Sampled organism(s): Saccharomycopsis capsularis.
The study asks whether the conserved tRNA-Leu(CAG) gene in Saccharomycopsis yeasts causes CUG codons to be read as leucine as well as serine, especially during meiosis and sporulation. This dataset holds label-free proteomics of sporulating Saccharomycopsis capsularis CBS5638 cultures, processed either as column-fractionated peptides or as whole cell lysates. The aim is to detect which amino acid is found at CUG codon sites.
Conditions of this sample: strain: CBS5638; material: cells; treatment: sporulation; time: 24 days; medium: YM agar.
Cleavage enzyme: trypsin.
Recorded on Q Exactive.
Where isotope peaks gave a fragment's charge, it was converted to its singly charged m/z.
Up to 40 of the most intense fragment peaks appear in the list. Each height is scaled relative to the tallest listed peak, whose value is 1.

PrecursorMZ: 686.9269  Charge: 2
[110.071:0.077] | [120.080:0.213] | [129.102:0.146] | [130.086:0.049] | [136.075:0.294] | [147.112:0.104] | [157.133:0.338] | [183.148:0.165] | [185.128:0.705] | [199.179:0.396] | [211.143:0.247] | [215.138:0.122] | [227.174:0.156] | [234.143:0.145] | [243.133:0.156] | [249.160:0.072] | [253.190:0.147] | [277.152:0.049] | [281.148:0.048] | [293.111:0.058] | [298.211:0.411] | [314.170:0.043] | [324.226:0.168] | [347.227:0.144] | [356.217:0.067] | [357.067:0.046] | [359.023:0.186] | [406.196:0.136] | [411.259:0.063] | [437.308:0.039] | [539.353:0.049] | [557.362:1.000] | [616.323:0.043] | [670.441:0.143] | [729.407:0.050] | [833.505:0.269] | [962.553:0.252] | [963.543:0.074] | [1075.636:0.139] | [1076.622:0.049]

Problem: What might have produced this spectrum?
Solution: LAIIEYIPLLSK
Confidence: almost certain
Next best: none close

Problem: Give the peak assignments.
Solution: y1 = 147.112 | y2 = 234.143 | y3 = 347.227 | y5 = 557.362 | y6 = 670.441 | y7 = 833.505 | y8 = 962.553 | y9 = 1075.636 | b2 = 185.128 | b3 = 298.211 | y1-H2O = 129.102 | y1-NH3 = 130.086 | y5-H2O = 539.353 | a2 = 157.133 | int IP-CO = 183.148 | int II-CO = 199.179 | int IP = 211.143 | int IE-CO = 215.138 | int II = 227.174 | int IE = 243.133 | int YI-CO = 249.160 | int YI = 277.152 | int EY = 293.111 | int IPL = 324.226 | int IIE = 356.217 | int IEY = 406.196 | int PLLS = 411.259 | int IPLL = 437.308 | immonium Y = 136.075

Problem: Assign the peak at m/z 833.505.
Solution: The signal at m/z 833.505 corresponds to y7, namely the last 7 residues (YIPLLSK), charge 1+.

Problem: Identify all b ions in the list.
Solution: b2 and b3.